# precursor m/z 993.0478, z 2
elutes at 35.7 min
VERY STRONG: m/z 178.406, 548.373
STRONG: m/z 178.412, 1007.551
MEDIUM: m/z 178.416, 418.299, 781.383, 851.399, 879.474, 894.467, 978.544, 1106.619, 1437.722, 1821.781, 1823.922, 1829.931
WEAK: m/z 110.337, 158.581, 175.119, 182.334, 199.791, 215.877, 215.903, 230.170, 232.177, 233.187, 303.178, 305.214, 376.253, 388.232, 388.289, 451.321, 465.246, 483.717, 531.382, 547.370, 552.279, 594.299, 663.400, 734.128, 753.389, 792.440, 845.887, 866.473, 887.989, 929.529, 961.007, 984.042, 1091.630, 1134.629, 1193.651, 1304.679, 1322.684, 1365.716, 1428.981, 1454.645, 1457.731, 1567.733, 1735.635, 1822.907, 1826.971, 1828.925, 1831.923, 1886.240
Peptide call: [TMTpro]-C[Carbamidomethyl]STQLLVSEDPK[TMTpro]
Confidence in the match: very strong
Modified residues: a TMTpro tag on the N-terminus, carbamidomethylation on C1 and a TMTpro tag on K12 | Formula: C73[13C]14H147N17[15N]4O28S | Calculated mass: 1984.0796 Da | Matched intensity: 46% | Cleavages seen: 10 of 11 | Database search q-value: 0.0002 | Stretches of unproven order: T3-Q4
Explained peaks: 451.321 y1; 548.373 y2; 663.400 y3; 792.440 y4; 879.474 y5; 978.544 y6; 1091.630 y7; 465.246 b1; 552.279 b2; 781.383 b4; 894.467 b5; 1007.551 b6; 1106.619 b7; 1193.651 b8; 1322.684 b9; 1437.722 b10; 1304.679 b9-H2O; 753.389 a4; 866.473 a5; 984.042 prec-H2O²⁺; 305.214 intact tag
Probably mixed in: [TMTpro]-LISSSQVDQETGFNR/2 at m/z 993.02, with 175.119 y1; 531.382 b2; 594.299 y5; 851.399 y7; 1134.629 b8; 1454.645 y13; 1567.733 y14

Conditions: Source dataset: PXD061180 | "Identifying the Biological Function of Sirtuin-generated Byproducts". This one is from Homo sapiens. Sample details: strain: HCT116; material: cell lysate; extract: soluble fraction after 48-58 °C heat gradient; multiplexed treatments: water control, O-acetyl-ADP-ribose, ADP-ribose, nicotinamide, NAD, AMP (1 mM each). Digest: trypsin. MS/MS on Orbitrap Fusion Lumos, fragmentation by HCD.